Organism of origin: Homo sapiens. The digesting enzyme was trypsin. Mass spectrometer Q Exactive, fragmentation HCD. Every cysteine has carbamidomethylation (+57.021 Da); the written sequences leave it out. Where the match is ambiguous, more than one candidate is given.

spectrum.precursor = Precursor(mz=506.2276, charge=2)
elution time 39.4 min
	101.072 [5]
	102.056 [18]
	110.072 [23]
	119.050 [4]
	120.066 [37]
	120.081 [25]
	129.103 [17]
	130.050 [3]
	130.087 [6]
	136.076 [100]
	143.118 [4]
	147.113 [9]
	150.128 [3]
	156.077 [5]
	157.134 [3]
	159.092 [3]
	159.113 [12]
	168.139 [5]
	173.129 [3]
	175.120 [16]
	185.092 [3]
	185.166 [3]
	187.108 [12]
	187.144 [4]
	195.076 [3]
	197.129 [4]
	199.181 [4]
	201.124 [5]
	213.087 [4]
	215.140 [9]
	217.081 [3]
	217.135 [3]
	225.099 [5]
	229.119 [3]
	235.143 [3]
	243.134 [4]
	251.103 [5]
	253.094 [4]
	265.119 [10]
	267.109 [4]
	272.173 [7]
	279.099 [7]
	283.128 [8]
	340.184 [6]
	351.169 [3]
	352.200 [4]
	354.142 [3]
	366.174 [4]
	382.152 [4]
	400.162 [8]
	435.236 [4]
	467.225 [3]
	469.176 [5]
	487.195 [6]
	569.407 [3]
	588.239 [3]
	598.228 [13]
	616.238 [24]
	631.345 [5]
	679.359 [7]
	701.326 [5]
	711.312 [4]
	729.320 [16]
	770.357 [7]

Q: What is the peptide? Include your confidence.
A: FDHSEIYT
ID confidence: almost certain, 98%
Close rivals: -

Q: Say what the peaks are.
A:
m/z 120.066: y1 +T
m/z 283.128: y2 +Y
m/z 400.162: b3 +FDH
m/z 487.195: b4 +S
m/z 616.238: b5 +E
m/z 729.320: b6 +I
m/z 102.056: y1-H2O
m/z 265.119: y2-H2O
m/z 366.174: y6-H2O++
m/z 382.152: b3-H2O
m/z 598.228: b5-H2O
m/z 711.312: b6-H2O
m/z 588.239: a5
m/z 701.326: a6
m/z 215.140: internal-EI-CO
m/z 217.081: internal-SE
m/z 225.099: internal-HS
m/z 243.134: internal-EI
m/z 253.094: internal-DH
m/z 354.142: internal-HSE
m/z 467.225: internal-HSEI
m/z 110.072: immonium H
m/z 120.081: immonium F
m/z 136.076: immonium Y

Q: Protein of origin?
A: Unconventional myosin-Ib (MYO1B, O43795), residues 39 to 46.

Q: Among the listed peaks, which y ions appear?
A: y1 and y2.

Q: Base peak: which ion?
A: For m/z 136.076, the assignment is immonium Y: the immonium ion of tyrosine.